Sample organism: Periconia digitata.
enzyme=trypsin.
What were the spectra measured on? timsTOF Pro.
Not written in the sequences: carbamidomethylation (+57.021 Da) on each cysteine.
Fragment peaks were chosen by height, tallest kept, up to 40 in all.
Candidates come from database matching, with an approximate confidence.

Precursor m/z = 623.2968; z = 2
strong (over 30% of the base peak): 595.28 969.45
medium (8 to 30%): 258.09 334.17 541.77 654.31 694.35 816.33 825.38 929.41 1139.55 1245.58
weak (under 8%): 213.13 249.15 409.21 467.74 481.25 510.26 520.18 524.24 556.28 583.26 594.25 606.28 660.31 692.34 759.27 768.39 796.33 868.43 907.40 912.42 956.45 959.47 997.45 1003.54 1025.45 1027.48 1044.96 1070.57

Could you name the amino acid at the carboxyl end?
Arginine, written R.

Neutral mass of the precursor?
By the relation M = (m/z − 1.00728) × 2, M is 1244.579 Da.

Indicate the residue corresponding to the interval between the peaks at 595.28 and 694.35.
The observed gap, 99.07, agrees with the residue mass of valine (V), 99.07.

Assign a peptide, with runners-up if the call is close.
YIGSMVADAYR
P(correct): 0.99

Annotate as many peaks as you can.
969.45 -> y9, 595.28 -> y5, 1245.58 -> precursor, 694.35 -> y6, 825.38 -> y7, 541.77 -> y10++, 334.17 -> b3, 912.42 -> y8, 524.24 -> y4, 249.15 -> a2

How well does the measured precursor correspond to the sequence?
Since the calculated m/z is 623.3003, the error works out to -5.5 ppm.

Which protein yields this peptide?
Fructose-1,6-bisphosphatase (PDIGIT_LOCUS3699, A0A9W4U959), residues 257 to 267.

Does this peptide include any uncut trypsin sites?
Count: 0.

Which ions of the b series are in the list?
b3.